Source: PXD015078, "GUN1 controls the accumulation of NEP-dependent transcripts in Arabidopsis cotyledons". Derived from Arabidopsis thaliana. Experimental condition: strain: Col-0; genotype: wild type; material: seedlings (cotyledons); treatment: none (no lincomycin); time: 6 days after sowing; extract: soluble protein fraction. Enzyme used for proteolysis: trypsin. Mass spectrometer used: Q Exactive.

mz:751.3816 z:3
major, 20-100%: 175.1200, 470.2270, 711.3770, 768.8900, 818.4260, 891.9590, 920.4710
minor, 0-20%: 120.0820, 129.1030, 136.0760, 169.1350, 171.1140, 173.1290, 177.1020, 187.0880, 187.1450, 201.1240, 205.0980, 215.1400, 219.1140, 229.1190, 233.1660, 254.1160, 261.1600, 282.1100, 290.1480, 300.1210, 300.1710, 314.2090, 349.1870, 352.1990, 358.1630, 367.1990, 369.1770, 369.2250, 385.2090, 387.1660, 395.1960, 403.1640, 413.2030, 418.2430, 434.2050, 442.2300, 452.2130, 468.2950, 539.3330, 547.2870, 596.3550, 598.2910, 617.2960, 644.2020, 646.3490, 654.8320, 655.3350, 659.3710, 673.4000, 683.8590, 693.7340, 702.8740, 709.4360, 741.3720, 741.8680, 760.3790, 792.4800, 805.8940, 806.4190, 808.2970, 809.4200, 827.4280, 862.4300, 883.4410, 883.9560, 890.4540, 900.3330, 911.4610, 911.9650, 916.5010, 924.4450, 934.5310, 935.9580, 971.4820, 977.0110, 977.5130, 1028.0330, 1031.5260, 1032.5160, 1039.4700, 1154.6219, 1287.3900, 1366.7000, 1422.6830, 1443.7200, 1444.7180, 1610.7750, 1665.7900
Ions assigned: y1 +R = 175.1200, y2 +D = 290.1480, y3 +K = 418.2430, y4 +E = 547.2870, y5 +V = 646.3490, y6 +Y = 809.4200, y7 +D = 924.4450, y8 +D = 1039.4700, y9²⁺ +R = 598.2910, y10²⁺ +L = 654.8320, y11²⁺ +L = 711.3770, y12²⁺ +D = 768.8900, y13²⁺ +V = 818.4260, y14²⁺ +F = 891.9590, y15²⁺ +G = 920.4710, y16²⁺ +L = 977.0110, b3 +(pyro)-EST = 300.1210, b4 +L = 413.2030, b5 +G = 470.2270, b6 +F = 617.2960, b13 = 1443.7200, y12-NH3²⁺ = 760.3790, y14-NH3²⁺ = 883.4410, y15-H2O²⁺ = 911.4610, y15-NH3²⁺ = 911.9650, b3-H2O = 282.1100, b4-H2O = 395.1960, b5-H2O = 452.2130, a4 = 385.2090, a5 = 442.2300, internal LG = 171.1140, internal GF-CO = 177.1020, internal TL-CO = 187.1450, internal DL-CO = 201.1240, internal GF = 205.0980, internal TL = 215.1400, internal DL = 229.1190, internal RDD = 387.1660, imm(F) = 120.0820, imm(Y) = 136.0760, y10²⁺ isotope = 655.3350, y16²⁺ isotope = 977.5130
Ranking:
#1 (pyro)-ESTLGFVDLLRDDYVEKDR | 75%
Neutral mass: 2251.123 Da